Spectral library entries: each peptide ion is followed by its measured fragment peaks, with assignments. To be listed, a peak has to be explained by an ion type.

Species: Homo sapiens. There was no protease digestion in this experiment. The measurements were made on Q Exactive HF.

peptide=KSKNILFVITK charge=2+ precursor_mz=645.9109
120.081:22 [F immonium]  129.103:100 [y1-H2O]  130.087:11 [y1-NH3]  147.113:20 [y1]  230.150:8 [y2-H2O]
248.161:44 [y2]  360.229:3 [internal LFV]  361.246:14 [y3]  460.313:7 [y4]  607.381:6 [y5]
667.415:5 [b6-NH3]  684.437:6 [b6]  720.465:9 [y6]  831.509:8 [b7]  930.576:24 [b8]
947.590:20 [y8]  1043.659:21 [b9]  1075.681:6 [y9]  1145.699:4 [y10-NH3]  1162.715:21 [y10]
1290.815:53 [prec]
How sure: 0.99

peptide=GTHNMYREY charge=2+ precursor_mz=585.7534
84.045:8 [E-H2O immonium]  102.055:4 [E immonium]  110.072:76 [H immonium]  136.076:9 [Y immonium]  141.066:2 [b2-H2O]
159.077:4 [b2]  182.081:4 [y1]  239.114:4 [internal TH]  252.109:14 [internal HN]  268.139:1 [a3]
278.125:8 [b3-H2O]  293.114:5 [y2-H2O]  296.135:13 [b3]  410.178:9 [b4]  467.225:9 [y3]
541.220:3 [b5]  630.288:23 [y4]  761.328:46 [y5]  858.346:5 [y6-NH3]  875.371:100 [y6]
1012.428:25 [y7]  1170.500:11 [prec]
How sure: 0.99

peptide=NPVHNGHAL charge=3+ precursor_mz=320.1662
70.066:100 [P immonium]  72.081:16 [V immonium]  86.097:50 [L/I immonium]  87.056:37 [a1]  132.102:11 [y1]
169.134:7 [internal PV-CO]  195.088:3 [internal GH]  197.129:3 [internal PV]  203.139:6 [y2]  209.104:2 [internal HA]
237.135:3 [internal VH]  380.169:3 [internal NGHA]  397.220:2 [y4]  446.191:4 [internal HNGH]  511.262:5 [y5]
648.323:4 [y6]
How sure: 0.98